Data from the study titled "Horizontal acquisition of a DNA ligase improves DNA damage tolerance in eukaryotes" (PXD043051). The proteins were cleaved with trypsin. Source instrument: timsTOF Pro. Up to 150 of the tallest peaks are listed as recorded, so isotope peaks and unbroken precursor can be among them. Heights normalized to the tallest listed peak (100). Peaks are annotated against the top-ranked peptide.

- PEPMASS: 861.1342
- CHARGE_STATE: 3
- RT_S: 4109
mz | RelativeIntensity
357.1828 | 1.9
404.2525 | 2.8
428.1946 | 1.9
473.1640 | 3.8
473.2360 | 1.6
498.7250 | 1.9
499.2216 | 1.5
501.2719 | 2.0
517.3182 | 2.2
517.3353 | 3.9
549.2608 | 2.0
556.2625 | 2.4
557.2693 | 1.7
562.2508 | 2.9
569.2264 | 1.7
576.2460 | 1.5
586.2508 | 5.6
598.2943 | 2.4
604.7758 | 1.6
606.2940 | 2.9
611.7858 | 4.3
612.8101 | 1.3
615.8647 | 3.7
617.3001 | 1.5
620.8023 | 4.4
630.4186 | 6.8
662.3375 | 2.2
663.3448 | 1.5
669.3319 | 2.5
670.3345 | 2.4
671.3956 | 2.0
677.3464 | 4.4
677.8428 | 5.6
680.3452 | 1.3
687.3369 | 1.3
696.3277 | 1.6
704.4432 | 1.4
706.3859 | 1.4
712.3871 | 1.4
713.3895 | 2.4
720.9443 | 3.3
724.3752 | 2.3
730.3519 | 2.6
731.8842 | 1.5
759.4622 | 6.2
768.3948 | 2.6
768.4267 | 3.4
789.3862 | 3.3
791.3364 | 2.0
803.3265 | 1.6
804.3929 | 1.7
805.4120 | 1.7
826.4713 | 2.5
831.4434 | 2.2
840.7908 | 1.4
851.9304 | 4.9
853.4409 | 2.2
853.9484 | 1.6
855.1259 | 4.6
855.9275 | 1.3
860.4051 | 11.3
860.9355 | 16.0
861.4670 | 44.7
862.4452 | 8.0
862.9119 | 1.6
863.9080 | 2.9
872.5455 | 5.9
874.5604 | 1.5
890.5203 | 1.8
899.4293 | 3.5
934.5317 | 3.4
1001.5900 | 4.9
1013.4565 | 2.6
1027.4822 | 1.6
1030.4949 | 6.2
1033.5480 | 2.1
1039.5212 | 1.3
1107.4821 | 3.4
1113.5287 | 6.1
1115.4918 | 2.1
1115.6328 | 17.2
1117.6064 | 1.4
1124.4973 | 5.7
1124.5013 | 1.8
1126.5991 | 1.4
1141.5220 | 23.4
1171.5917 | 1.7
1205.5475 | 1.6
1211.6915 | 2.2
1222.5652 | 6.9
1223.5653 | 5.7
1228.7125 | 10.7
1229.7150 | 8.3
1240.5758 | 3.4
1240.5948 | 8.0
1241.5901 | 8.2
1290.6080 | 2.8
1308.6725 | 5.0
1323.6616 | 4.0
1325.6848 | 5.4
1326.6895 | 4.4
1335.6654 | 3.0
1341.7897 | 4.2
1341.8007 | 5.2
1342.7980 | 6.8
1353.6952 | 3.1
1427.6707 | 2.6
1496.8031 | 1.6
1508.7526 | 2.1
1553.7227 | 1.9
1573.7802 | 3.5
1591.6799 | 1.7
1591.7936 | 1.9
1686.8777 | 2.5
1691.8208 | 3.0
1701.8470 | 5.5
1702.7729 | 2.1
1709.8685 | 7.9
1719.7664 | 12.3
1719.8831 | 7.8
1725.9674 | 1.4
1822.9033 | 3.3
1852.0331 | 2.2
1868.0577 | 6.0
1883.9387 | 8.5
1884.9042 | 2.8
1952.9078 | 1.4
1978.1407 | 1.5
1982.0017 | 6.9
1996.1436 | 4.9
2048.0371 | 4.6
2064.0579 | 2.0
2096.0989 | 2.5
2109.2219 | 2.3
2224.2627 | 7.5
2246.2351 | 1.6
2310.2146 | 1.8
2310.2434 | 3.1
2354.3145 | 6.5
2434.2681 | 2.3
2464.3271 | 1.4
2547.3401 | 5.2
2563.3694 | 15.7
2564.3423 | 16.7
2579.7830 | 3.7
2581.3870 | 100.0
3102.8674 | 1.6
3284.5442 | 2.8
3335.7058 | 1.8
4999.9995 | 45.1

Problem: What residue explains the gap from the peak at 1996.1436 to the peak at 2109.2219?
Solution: Delta = 113.0783; match: leucine or isoleucine (L/I) (residue mass 113.0841).

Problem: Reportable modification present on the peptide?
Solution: None.

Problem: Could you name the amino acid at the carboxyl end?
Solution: Residue: lysine (K).

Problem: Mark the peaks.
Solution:
ion	m/z
y3+	404.2525
y4+	517.3353
y5+	630.4186
y6+	759.4622
y7+	872.5455
y8+	1001.5900
y9+	1115.6328
y10+	1228.7125
y11+	1341.8007
y11++	671.3956
y12++	720.9443
y16+	1868.0577
y16++	934.5317
y17+	1996.1436
y18+	2109.2219
y19+	2224.2627
b4+	473.1640
b5+	586.2508
b8+	899.4293
b9+	1013.4565
b10+	1141.5220
b11+	1240.5948
b11++	620.8023
b12+	1353.6952
b12++	677.3464
b15+	1709.8685
y10-NH3+	1211.6915
y17-H2O+	1978.1407
b5-NH3+	569.2264
b6-H2O+	696.3277
b9-NH3++	498.7250
b10-NH3+	1124.4973
b11-H2O+	1222.5652
b11-H2O++	611.7858
b12-H2O+	1335.6654
b15-H2O+	1691.8208
b18-NH3+	2048.0371
a10+	1113.5287
a12+	1325.6848
p-H2O+++	855.1259
p+	2581.3870
b12++ isotope	677.8428
b11-H2O+ isotope	1223.5653
y10+ isotope	1229.7150
b11+ isotope	1241.5901
a12+ isotope	1326.6895
y11+ isotope	1342.7980

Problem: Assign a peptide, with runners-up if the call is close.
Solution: NNEDLKGQNQVLINELELLKEK (prob. 99%)